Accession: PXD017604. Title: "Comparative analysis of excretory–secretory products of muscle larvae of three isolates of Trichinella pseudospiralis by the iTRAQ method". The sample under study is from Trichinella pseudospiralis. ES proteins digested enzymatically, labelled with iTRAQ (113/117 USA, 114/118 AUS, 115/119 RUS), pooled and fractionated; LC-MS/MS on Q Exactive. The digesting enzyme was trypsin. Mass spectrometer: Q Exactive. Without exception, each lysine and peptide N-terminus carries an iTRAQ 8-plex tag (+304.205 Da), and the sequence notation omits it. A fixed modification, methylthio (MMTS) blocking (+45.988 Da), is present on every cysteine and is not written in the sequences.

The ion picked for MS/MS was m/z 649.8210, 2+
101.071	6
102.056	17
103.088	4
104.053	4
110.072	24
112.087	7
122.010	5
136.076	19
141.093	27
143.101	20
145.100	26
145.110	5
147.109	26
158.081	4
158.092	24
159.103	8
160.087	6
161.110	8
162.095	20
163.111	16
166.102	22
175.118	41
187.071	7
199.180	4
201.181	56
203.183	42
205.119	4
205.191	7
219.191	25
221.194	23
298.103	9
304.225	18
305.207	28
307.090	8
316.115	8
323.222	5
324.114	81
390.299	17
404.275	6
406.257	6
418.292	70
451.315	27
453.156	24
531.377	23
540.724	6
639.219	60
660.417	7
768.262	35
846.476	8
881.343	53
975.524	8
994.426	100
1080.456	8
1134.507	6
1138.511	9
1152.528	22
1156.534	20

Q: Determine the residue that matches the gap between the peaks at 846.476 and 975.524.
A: The residue mass of glutamate (E) is 129.043, which matches the gap of 129.048.

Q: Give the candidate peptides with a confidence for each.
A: LLEGEECR
Confidence: 99%

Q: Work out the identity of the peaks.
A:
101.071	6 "?"
102.056	17 "E immonium"
103.088	4 "?"
104.053	4 "?"
110.072	24 "?"
112.087	7 "R-NH3 immonium"
122.010	5 "?"
136.076	19 "?"
141.093	27 "?"
143.101	20 "?"
145.100	26 "?"
145.110	5 "?"
147.109	26 "?"
158.081	4 "?"
158.092	24 "y1-NH3"
159.103	8 "?"
160.087	6 "?"
161.110	8 "?"
162.095	20 "?"
163.111	16 "?"
166.102	22 "?"
175.118	41 "y1"
187.071	7 "?"
199.180	4 "?"
201.181	56 "?"
203.183	42 "?"
205.119	4 "?"
205.191	7 "?"
219.191	25 "?"
221.194	23 "?"
298.103	9 "internal EGE-H2O"
304.225	18 "?"
305.207	28 "?"
307.090	8 "y2-NH3"
316.115	8 "internal EGE"
323.222	5 "?"
324.114	81 "y2"
390.299	17 "a1"
404.275	6 "?"
406.257	6 "?"
418.292	70 "b1"
451.315	27 "?"
453.156	24 "y3"
531.377	23 "b2"
540.724	6 "?"
639.219	60 "y5"
660.417	7 "b3"
768.262	35 "y6"
846.476	8 "b5"
881.343	53 "y7"
975.524	8 "b6"
994.426	100 "?"
1080.456	8 "?"
1134.507	6 "?"
1138.511	9 "?"
1152.528	22 "?"
1156.534	20 "?"

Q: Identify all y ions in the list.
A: y1, y2, y3, y5, y6 and y7.

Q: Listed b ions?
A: b1, b2, b3, b5 and b6.